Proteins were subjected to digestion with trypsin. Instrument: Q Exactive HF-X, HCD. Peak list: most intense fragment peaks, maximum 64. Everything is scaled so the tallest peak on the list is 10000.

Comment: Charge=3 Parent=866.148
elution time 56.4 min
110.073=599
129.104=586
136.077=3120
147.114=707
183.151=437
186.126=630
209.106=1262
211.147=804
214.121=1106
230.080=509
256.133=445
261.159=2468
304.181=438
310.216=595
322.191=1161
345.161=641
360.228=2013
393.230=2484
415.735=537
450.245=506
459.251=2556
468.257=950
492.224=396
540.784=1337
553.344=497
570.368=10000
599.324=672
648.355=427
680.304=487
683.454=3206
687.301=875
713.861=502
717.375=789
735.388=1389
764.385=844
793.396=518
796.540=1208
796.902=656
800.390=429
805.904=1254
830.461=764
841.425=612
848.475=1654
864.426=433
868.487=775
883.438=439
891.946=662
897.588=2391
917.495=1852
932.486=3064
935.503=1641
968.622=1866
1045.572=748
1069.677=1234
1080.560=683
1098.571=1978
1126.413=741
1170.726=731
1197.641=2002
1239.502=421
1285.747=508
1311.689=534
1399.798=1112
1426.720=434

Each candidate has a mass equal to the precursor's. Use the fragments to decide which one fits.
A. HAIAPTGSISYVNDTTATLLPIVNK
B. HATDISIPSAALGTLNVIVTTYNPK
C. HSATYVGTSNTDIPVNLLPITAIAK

HAIAPTGSISYVNDTTATLLPIVNK, labeled A. b and y ions matched in the spectrum: 27 for A, 4 for B and 1 for C.

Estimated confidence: 99%
Identified fragments:
110.073  imm H
129.104  y1-18
136.077  imm Y
147.114  y1
183.151  internal LP-28
186.126  internal VN-28
209.106  b2
211.147  internal LP
214.121  internal VN
230.080  internal ND
256.133  internal PTG
261.159  y2
304.181  b3-18
310.216  internal PIV
322.191  b3
360.228  y3
393.230  b4
415.735  b9-18(2+)
459.251  b10-18(2+)
468.257  b10(2+)
540.784  b11-18(2+)
553.344  y5-17
570.368  y5
599.324  b12(2+)
648.355  b7
683.454  y6
713.861  b14(2+)
717.375  b8-18
735.388  b8
764.385  b15(2+)
796.540  y7
805.904  b16-18(2+)
830.461  b9-18
841.425  b17-18(2+)
848.475  b9
891.946  b18-18(2+)
897.588  y8
917.495  b10-18
935.503  b10
968.622  y9
1045.572  y20-17(2+)
1069.677  y10
1080.560  b11-18
1098.571  b11
1170.726  y11
1197.641  b12
1285.747  y12
1311.689  b13
1399.798  y13
1426.720  b14